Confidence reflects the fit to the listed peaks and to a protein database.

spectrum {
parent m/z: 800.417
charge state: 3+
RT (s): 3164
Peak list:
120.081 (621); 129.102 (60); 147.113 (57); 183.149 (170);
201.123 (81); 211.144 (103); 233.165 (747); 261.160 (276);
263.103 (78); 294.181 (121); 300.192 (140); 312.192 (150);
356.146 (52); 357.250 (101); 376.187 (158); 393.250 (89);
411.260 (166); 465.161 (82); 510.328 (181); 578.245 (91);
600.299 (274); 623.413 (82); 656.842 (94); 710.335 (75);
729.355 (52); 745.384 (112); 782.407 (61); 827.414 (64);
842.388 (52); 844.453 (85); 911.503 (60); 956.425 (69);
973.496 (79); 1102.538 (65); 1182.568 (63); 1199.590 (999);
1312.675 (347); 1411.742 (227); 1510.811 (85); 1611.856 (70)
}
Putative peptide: LFDSDPITVVLPEEVSK[Carbamidomethyl]DNPK - favoured; LFDSDPITVVLPEEVSKD[Carbamidomethyl]NPK - outside chance
Localization is not certain.
Precursor neutral mass: 2398.229 Da
Identified fragments (best match): 147.113 = y1+ +K; 745.384 = y6+; 844.453 = y7+ +V; 973.496 = y8+ +E; 1102.538 = y9+ +E; 1199.590 = y10+ +P; 600.299 = y10++; 1312.675 = y11+ +L; 656.842 = y11++; 1411.742 = y12+ +V; 1510.811 = y13+ +V; 1611.856 = y14+ +T; 911.503 = y16++ +PI; 261.160 = b2+ +LF; 376.187 = b3+ +D; 578.245 = b5+ +SD; 129.102 = y1-H2O+; 1182.568 = y10-NH3+; 233.165 = a2+; 183.149 = PI-CO internal; 201.123 = TV internal; 211.144 = PI internal; 263.103 = FD internal; 294.181 = PIT-H2O internal; 300.192 = TVV internal; 312.192 = PIT internal; 356.146 = PEE internal; 411.260 = PITV internal; 465.161 = FDSD internal; 510.328 = PITVV internal; 623.413 = PITVVL internal; 120.081 = imm F

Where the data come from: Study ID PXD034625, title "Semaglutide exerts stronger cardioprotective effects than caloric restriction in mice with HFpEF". The biological source of the sample is Mus musculus. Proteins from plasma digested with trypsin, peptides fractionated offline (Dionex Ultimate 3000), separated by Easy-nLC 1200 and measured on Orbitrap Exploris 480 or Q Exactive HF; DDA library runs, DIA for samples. The sample: material: blood plasma. Proteolysis: trypsin. Fragmentation type: HCD.